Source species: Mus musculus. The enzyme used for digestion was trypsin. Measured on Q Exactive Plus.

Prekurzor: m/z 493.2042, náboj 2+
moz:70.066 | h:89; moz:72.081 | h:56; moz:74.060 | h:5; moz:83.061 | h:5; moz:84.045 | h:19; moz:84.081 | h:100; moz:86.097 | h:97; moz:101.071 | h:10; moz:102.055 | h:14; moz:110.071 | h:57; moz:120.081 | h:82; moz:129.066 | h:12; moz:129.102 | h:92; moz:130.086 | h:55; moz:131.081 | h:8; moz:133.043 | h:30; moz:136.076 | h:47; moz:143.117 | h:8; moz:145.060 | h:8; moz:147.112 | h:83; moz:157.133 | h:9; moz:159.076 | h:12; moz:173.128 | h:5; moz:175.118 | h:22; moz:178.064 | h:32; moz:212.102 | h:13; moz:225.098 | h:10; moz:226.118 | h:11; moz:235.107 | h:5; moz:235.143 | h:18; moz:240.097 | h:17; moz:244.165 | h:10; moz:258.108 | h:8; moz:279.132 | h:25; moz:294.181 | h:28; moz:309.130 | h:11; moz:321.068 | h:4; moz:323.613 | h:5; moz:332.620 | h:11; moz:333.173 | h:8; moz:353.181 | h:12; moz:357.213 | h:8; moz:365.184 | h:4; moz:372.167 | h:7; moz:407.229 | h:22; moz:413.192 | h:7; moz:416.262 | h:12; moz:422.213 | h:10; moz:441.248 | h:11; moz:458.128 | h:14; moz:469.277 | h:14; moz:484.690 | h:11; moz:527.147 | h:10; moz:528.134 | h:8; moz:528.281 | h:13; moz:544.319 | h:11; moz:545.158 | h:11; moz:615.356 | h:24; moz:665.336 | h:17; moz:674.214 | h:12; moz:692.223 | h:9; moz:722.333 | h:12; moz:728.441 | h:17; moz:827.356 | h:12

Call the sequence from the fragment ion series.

With m/z 493.2042 and charge 2+, the precursor has a neutral mass of 984.394 Da.

Take water plus a proton (19.018) as the start and read the y series from the C-terminus:
y1 147.112: +128.094 = K
y2 294.181: +147.069 = F
y3 441.248: +147.067 = F
y4 528.281: +87.033 = S
y5 665.336: +137.055 = H
From the end of the y ladder to the whole peptide (MH+): 320.07 = perhaps C(+57.02) + C(+57.02)

b ions: N-terminus first, starting mass one proton (1.007):
b2 321.068: +320.061 = perhaps C(+57.02) + C(+57.02)
b3 458.128: +137.060 = H
b4 545.158: +87.030 = S
b5 692.223: +147.065 = F
From: last b ion; to: whole peptide (MH+ - H2O); difference: 275.17 = perhaps F + K (order unknown)

Combined: <320.061>HSFFK. These steps give only the mass of each gap.

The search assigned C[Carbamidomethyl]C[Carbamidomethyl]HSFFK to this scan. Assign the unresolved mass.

- C[Carbamidomethyl]C[Carbamidomethyl]: calculated 320.061, observed 320.061
Whole peptide: calculated 984.395 Da, measured 984.394.

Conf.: 0.99
Peak annotations: 84.081 is immonium K-NH3; 110.071 is immonium H; 120.081 is immonium F; 129.102 is y1-H2O; 130.086 is y1-NH3; 133.043 is a1; 147.112 is y1; 294.181 is y2; 321.068 is b2; 333.173 is y5²⁺; 372.167 is HSF internal; 413.192 is y6²⁺; 441.248 is y3; 458.128 is b3; 484.690 is prec-NH3²⁺; 527.147 is b4-H2O; 528.281 is y4; 545.158 is b4; 665.336 is y5; 674.214 is b5-H2O; 692.223 is b5